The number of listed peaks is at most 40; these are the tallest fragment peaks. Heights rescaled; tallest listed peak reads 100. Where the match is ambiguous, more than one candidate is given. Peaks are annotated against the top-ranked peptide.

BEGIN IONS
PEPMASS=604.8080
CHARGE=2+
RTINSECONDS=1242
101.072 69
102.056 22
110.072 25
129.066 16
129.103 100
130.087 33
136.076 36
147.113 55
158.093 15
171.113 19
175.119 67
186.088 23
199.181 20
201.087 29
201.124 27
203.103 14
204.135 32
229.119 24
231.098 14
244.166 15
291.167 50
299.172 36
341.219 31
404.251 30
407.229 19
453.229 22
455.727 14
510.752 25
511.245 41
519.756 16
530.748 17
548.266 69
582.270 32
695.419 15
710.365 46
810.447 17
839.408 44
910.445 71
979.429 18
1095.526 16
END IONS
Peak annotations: 101.072 (imm. Q), 102.056 (imm. E), 158.093 (y1-NH3), 171.113 (b2), 175.119 (y1), 186.088 (GQ internal), 201.087 (AE internal), 299.172 (b3), 453.229 (y3), 455.727 (y7^2), 510.752 (y8-H2O^2), 511.245 (y8-NH3^2), 519.756 (y8^2), 548.266 (y9^2), 582.270 (y4), 710.365 (y5), 839.408 (y6), 910.445 (y7), 1095.526 (y9)
Suggested sequence: LGQAEKEFMR [very strong, 99%]
Modifications: none
Monoisotopic mass: 1207.6019 Da
Cleavages seen: 8 of 9
Protein match: Endophilin-B1-like isoform X1 (LOC116304926, A0A6P8IU63)
Location: 140-149
Order not fixed by the main ion series: F8-M9

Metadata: The specimen is from Actinia fragacea. Experimental condition: extract: SDT buffer protein extract, trypsin digest. The peptides result from digestion with trypsin. Run on Q Exactive HF, fragmented with HCD.